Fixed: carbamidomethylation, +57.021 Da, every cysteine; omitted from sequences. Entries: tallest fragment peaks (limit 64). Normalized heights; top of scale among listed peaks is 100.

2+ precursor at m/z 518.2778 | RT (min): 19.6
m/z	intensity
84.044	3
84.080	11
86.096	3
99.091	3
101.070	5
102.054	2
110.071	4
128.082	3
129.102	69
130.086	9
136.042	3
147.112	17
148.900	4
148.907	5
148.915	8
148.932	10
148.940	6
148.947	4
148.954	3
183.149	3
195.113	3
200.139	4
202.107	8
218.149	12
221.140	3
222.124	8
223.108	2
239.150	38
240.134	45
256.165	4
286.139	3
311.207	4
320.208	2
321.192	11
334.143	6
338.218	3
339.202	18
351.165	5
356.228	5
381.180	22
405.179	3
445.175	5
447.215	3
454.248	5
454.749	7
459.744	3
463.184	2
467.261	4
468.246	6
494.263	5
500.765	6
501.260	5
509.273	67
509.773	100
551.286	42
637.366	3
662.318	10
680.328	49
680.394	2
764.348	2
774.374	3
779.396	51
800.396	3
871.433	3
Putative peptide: QKVEGIM[Dioxidation]AK
Est. probability: 90%
Modifications: dioxidation on M7 | Elemental formula: C43H78N12O15S | Calculated mass: 1034.5430 Da | Precursor error: -1.9 ppm | Backbone bonds with an ion: 8 of 8 | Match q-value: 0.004 | Order not fixed by the main ion series: none
Fragment assignments: 84.044 is imm E-H2O, 84.080 is imm K-NH3, 86.096 is imm L/I, 101.070 is a1, 102.054 is imm E, 129.102 is y1-H2O, 130.086 is y1-NH3, 147.112 is y1, 200.139 is y2-H2O, 218.149 is y2, 239.150 is b2-H2O, 240.134 is b2-NH3, 286.139 is int VEG, 334.143 is int GIM[Dioxidation], 338.218 is b3-H2O, 339.202 is b3-NH3, 356.228 is b3, 381.180 is y3, 405.179 is int GIM[Dioxidation]A, 454.248 is y8(2+), 463.184 is int EGIM[Dioxidation], 467.261 is b4-H2O, 468.246 is b4-NH3, 494.263 is y4, 509.273 is parent-H2O(2+), 551.286 is y5, 637.366 is b6-H2O, 662.318 is y6-H2O, 680.328 is y6, 779.396 is y7, 800.396 is b7-H2O, 871.433 is b8-H2O

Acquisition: Organism(s): Prevotella intermedia ATCC 25611 = DSM 20706. The digesting enzyme was trypsin. The data come from Orbitrap Fusion Lumos.